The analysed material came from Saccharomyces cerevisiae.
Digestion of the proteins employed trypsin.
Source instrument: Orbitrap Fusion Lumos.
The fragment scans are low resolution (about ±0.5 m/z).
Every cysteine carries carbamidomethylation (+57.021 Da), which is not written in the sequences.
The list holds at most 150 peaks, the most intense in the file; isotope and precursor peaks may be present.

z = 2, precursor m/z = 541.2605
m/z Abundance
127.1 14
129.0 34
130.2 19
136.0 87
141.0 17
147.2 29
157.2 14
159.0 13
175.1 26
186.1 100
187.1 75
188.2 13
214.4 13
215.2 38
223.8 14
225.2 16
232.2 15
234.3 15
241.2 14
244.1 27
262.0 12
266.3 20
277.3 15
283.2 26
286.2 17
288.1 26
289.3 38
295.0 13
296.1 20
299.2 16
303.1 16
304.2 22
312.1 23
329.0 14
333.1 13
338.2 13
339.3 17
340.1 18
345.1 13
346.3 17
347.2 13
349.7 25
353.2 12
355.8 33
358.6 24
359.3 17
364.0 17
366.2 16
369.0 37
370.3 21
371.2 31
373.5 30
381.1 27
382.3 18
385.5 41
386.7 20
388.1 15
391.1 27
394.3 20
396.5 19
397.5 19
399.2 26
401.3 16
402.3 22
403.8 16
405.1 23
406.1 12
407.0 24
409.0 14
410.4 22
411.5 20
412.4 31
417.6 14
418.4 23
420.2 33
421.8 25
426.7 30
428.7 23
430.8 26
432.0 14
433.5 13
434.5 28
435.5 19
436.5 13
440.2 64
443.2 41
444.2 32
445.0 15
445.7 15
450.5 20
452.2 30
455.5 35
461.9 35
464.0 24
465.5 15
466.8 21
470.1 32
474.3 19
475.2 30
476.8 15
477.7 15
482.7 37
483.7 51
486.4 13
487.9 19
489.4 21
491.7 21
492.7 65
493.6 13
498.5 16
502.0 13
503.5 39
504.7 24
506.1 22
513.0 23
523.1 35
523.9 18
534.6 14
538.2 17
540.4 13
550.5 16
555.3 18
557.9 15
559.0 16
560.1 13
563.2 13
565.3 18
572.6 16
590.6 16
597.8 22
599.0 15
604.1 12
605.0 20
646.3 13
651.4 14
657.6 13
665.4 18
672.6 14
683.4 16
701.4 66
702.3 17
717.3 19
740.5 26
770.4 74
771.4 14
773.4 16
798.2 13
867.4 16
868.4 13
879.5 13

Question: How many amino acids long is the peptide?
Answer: Length: 9 residues.

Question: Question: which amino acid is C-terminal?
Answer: R (arginine).

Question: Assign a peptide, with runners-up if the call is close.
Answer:
1) NVS[Phospho]PTTNLR | very strong, 99%

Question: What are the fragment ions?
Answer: 186.1 (a(2)), 770.4 (y(7)-H3PO4), 701.4 (y(6)), 492.7 (p-H3PO4 2+), 503.5 (y(4)), 381.1 (b(3)), 288.1 (y(2)), 283.2 (b(3)-H3PO4), 175.1 (y(1)), 402.3 (y(3)), 364.0 (b(3)-NH3), 702.3 (y(6) M+1), 771.4 (y(7)-H3PO4 M+1)

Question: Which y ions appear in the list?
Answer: y1, y2, y3, y4 and y6.

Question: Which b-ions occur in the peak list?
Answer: b3.

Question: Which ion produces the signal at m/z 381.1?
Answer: m/z 381.1 is assigned as b(3), that is, the first 3 residues (NVS), charge 1+.